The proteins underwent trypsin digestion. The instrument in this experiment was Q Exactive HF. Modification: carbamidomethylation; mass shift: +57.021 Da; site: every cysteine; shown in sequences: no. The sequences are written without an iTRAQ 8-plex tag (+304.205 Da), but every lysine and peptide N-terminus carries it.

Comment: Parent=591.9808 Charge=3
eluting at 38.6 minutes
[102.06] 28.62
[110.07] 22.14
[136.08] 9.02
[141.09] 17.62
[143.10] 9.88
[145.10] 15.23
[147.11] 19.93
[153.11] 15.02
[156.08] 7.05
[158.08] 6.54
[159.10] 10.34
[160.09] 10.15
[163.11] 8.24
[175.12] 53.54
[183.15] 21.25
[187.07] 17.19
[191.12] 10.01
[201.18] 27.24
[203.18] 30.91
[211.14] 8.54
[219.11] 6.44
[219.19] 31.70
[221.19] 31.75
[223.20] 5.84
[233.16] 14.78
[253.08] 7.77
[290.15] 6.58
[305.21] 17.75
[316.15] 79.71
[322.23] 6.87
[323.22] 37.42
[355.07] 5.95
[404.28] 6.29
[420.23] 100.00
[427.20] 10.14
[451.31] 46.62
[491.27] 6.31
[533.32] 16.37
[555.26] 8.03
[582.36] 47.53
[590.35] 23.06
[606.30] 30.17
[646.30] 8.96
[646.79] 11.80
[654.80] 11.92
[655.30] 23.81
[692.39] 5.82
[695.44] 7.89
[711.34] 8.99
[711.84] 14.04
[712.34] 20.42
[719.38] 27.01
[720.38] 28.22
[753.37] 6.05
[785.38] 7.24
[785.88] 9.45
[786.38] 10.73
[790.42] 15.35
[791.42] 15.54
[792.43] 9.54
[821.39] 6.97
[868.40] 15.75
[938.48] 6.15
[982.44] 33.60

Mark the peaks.
y1: 451.31
y2: 582.36
y3: 695.44
b1: 420.23
b2: 491.27
b3: 606.30
b4: 753.37
b5: 868.40
b6: 982.44

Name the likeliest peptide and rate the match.
  DADFDNPIMK (prob. 0.99)